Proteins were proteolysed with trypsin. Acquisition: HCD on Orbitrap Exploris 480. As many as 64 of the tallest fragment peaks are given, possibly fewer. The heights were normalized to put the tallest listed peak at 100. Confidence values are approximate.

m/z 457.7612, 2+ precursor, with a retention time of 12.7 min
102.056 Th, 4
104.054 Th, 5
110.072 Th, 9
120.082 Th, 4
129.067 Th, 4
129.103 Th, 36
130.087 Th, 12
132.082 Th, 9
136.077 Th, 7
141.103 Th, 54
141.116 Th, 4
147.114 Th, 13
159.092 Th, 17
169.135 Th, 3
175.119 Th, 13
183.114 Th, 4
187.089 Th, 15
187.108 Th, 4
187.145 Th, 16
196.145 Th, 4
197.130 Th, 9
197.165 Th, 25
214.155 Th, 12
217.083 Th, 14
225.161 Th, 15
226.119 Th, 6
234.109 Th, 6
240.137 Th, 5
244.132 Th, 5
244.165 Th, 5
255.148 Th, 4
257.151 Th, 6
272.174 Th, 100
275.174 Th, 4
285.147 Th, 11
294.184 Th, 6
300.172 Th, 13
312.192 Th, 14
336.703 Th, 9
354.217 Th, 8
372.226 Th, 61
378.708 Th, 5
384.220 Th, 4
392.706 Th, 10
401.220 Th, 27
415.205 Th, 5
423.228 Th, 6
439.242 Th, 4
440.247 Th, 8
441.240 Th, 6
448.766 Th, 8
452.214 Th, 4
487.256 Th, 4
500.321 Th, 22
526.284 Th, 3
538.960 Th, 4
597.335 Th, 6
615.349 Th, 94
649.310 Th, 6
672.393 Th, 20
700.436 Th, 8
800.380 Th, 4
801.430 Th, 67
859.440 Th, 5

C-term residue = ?
Lysine (K)

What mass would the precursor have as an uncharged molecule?
Multiplying (m/z − 1.00728) by 2 gives a neutral mass of 913.508 Da.

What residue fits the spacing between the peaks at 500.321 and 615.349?
The interval measures 115.028 and matches aspartate (D), residue mass 115.027.

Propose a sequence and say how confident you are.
{"LWDKPGAK": "99%"}

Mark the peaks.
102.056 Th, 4 unknown
104.054 Th, 5 unknown
110.072 Th, 9 unknown
120.082 Th, 4 unknown
129.067 Th, 4 internal-GA
129.103 Th, 36 y1-H2O
130.087 Th, 12 y1-NH3
132.082 Th, 9 unknown
136.077 Th, 7 unknown
141.103 Th, 54 unknown
141.116 Th, 4 unknown
147.114 Th, 13 y1
159.092 Th, 17 immonium W
169.135 Th, 3 unknown
175.119 Th, 13 unknown
183.114 Th, 4 unknown
187.089 Th, 15 unknown
187.108 Th, 4 unknown
187.145 Th, 16 unknown
196.145 Th, 4 unknown
197.130 Th, 9 unknown
197.165 Th, 25 unknown
214.155 Th, 12 unknown
217.083 Th, 14 unknown
225.161 Th, 15 unknown
226.119 Th, 6 internal-PGA
234.109 Th, 6 unknown
240.137 Th, 5 unknown
244.132 Th, 5 internal-DK
244.165 Th, 5 unknown
255.148 Th, 4 unknown
257.151 Th, 6 unknown
272.174 Th, 100 a2
275.174 Th, 4 y3
285.147 Th, 11 unknown
294.184 Th, 6 unknown
300.172 Th, 13 b2
312.192 Th, 14 unknown
336.703 Th, 9 unknown
354.217 Th, 8 y4-H2O
372.226 Th, 61 y4
378.708 Th, 5 unknown
384.220 Th, 4 unknown
392.706 Th, 10 y7-NH3²⁺
401.220 Th, 27 y7²⁺
415.205 Th, 5 unknown
423.228 Th, 6 unknown
439.242 Th, 4 unknown
440.247 Th, 8 unknown
441.240 Th, 6 unknown
448.766 Th, 8 unknown
452.214 Th, 4 unknown
487.256 Th, 4 unknown
500.321 Th, 22 y5
526.284 Th, 3 unknown
538.960 Th, 4 unknown
597.335 Th, 6 y6-H2O
615.349 Th, 94 y6
649.310 Th, 6 unknown
672.393 Th, 20 unknown
700.436 Th, 8 unknown
800.380 Th, 4 unknown
801.430 Th, 67 y7
859.440 Th, 5 unknown

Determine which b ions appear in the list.
b2.

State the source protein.
Chemotaxis protein (C3Y92_18245, A0A4P6HP75, Solidesulfovibrio carbinolicus), residues 190 to 197.

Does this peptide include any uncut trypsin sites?
No missed sites.

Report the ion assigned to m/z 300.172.
The annotation at m/z 300.172 is b2, which stands for the first 2 residues (LW), charge 1+.